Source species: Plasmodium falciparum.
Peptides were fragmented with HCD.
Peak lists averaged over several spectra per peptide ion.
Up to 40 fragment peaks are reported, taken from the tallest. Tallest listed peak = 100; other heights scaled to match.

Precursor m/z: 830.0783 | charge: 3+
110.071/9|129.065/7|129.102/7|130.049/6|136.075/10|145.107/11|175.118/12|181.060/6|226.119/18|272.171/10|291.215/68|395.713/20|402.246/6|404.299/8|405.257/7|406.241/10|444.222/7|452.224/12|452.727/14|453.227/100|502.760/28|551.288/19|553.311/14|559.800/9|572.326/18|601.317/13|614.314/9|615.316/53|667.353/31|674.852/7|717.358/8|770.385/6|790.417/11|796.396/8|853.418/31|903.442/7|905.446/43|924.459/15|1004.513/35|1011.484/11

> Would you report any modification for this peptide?
Affirmative: an iTRAQ 4-plex tag on the N-terminus, an iTRAQ 4-plex tag on K2 and an iTRAQ 4-plex tag on K18.

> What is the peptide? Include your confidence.
[iTRAQ4plex]-EK[iTRAQ4plex]EDDVPQFTSAGENFDK[iTRAQ4plex] [very high, 99%]

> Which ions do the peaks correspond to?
{"129.07": "int AG", "145.11": "tag ion", "226.12": "int PQ", "291.22": "y1", "395.71": "b4^2+", "402.25": "int K[iTRAQ4plex]E", "406.24": "y2", "444.22": "b5-H2O^2+", "453.23": "b5^2+", "502.76": "b6^2+", "551.29": "b7^2+", "553.31": "y3", "615.32": "b8^2+", "667.35": "y4", "790.42": "b4", "796.40": "y5", "853.42": "y6", "905.45": "b5", "924.46": "y7", "1004.51": "b6", "1011.48": "y8"}

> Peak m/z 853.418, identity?
m/z 853.418: y6, the last 6 residues (GENFDK), charge 1+.

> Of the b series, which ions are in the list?
b4, b5, b6, b7 and b8.

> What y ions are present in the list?
y1, y2, y3, y4, y5, y6, y7 and y8.